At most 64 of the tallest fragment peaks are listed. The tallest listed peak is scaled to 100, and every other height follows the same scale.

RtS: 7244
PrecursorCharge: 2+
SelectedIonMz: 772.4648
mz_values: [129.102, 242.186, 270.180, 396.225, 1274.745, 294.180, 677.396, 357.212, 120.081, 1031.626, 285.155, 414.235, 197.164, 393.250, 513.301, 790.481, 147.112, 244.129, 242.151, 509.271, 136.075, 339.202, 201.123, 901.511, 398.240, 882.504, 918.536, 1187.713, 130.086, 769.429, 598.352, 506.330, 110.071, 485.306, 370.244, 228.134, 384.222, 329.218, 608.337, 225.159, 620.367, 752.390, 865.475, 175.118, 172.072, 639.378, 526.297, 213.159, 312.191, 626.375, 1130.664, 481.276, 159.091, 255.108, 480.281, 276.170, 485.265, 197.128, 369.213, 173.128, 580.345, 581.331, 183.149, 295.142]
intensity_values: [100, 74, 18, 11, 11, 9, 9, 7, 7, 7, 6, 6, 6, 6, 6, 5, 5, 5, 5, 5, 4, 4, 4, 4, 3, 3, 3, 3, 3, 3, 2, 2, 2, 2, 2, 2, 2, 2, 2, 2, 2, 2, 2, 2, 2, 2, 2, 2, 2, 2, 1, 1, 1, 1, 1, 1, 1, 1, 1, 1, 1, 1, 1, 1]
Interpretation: (cam)-VISGVLQLGNIVFK (prob. 0.75); else none of these (prob. 0.25)
Labelled peaks:
* 120.08 = F immonium
* 129.10 = a1
* 130.09 = y1-NH3
* 147.11 = y1
* 172.07 = GN internal
* 173.13 = IS-CO internal
* 201.12 = IS internal
* 213.16 = VL internal
* 228.13 = NI internal
* 242.15 = LQ internal
* 242.19 = a2
* 244.13 = SGV internal
* 270.18 = b2
* 276.17 = y2-H2O
* 285.16 = LGN internal
* 294.18 = y2
* 329.22 = a3
* 339.20 = b3-H2O
* 357.21 = b3
* 384.22 = GNIV internal
* 393.25 = y3
* 396.23 = b4-H2O
* 398.24 = GVLQ internal
* 414.24 = b4
* 485.31 = a5
* 506.33 = y4
* 513.30 = b5
* 677.40 = y6
* 790.48 = y7
* 901.51 = y8-NH3
* 918.54 = y8
* 1031.63 = y9
* 1187.71 = y11
* 1274.75 = y12

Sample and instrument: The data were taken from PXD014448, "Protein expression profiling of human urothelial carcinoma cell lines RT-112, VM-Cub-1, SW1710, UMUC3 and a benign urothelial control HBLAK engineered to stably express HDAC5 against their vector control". Source organism: Homo sapiens. Cleaved with trypsin. How were the spectra acquired? On Q Exactive, using HCD.